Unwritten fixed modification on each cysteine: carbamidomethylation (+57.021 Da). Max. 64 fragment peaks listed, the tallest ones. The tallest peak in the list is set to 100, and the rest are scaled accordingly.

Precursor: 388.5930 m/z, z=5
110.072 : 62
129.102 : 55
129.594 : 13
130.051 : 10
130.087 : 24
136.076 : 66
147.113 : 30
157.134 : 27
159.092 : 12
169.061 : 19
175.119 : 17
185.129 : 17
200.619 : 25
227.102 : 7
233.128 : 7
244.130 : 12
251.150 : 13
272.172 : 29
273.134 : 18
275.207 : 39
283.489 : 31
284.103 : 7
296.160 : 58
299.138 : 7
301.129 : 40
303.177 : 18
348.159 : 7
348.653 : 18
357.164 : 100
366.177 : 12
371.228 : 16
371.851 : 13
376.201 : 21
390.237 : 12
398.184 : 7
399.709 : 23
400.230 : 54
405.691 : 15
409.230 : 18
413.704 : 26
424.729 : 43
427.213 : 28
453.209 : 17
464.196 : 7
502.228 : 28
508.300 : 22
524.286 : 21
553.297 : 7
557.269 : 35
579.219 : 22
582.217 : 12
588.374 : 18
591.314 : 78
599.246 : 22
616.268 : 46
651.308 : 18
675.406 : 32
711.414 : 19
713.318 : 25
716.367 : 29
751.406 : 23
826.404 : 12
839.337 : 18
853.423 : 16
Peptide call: PNTREDLPYHYYDKK
Chance of being right: 99%
PTMs: none
Chemical formula: C88H127N23O27
Calculated monoisotopic mass: 1937.9272 Da
Precursor error: +0.7 ppm
Share of listed intensity explained: 44%
Cleavages seen: 8 of 14
Fragment ions: y1 (147.113), y2 (275.207), y3 (390.237), y4 (553.297), y5 (716.367), y6 (853.423), y6++ (427.213), y8++ (557.269), y8+++ (371.851), b6 (713.318), b6++ (357.164), b7 (826.404), b7++ (413.704), y1-H2O (129.102), y1-NH3 (130.087), y2-NH3++ (129.594), b6-H2O++ (348.159), b6-NH3++ (348.653), PYH internal (398.184), YHY internal (464.196), TRED internal (502.228), HYYD internal (579.219), PYHYYD internal (839.337), imm. H (110.072), imm. Y (136.076)

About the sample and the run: Sample source (organism): Homo sapiens. The fragmentation method was HCD.